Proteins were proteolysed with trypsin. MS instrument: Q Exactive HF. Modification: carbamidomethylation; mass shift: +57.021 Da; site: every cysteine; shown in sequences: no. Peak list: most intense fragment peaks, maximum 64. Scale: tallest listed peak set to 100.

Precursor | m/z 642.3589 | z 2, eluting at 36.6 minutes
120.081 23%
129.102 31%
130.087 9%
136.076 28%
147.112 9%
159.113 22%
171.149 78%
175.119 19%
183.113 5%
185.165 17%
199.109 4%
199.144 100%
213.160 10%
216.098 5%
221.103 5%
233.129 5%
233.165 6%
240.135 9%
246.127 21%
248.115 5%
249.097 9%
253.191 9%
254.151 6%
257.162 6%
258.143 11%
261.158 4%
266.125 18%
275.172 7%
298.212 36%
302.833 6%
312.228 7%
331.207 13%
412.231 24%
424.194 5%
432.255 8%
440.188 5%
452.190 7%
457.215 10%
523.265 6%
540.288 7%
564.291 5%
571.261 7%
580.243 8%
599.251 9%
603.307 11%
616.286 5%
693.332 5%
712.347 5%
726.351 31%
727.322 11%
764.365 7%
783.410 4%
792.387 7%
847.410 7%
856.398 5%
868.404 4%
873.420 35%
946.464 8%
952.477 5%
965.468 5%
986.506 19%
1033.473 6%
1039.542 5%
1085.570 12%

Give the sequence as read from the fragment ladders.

Given a precursor m/z of 642.3589 and a charge of 2+, the neutral mass equals 1282.703 Da.

y series, reading in from the C-terminus, initial value water plus a proton (19.018):
y1 147.112: +128.094 = K
y2 275.172: +128.060 = Q
y3 412.231: +137.059 = H
y4 540.288: +128.057 = Q
y? 726.351: +186.063 = possibly W, or A + D, or E + G
y? 873.420: +147.069 = F
y? 986.506: +113.086 = L/I
y? 1085.570: +99.064 = V
What remains between the final y ion and the whole peptide (MH+)? 198.14 = a mass that would fit V + V

b series from the N-terminal end, starting value H+ (1.007):
b2 199.144: +198.137 = a mass that would fit V + V
b3 298.212: +99.068 = V

Combined: <gap 198.137>VLF<gap 186.063>QHQK. These steps give only the mass of each gap. I and L are not distinguished.

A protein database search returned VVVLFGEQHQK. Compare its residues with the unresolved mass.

The gap of 198.137 is VV, calculated 198.137.
The gap of 186.063 is GE, calculated 186.064.
Whole peptide: calculated 1282.703 Da, measured 1282.703.

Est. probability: 0.99
Peak assignments: 147.112 y1 | 275.172 y2 | 412.231 y3 | 540.288 y4 | 726.351 y6 | 873.420 y7 | 986.506 y8 | 1085.570 y9 | 199.144 b2 | 298.212 b3 | 129.102 y1-H2O | 130.087 y1-NH3 | 257.162 y2-H2O | 258.143 y2-NH3 | 523.265 y4-NH3 | 856.398 y7-NH3 | 171.149 a2 | 185.165 internal VL-CO | 213.160 internal VL | 233.165 internal LF-CO | 261.158 internal LF | 266.125 internal QH | 312.228 internal VVL | 452.190 internal GEQH | 120.081 Imm-F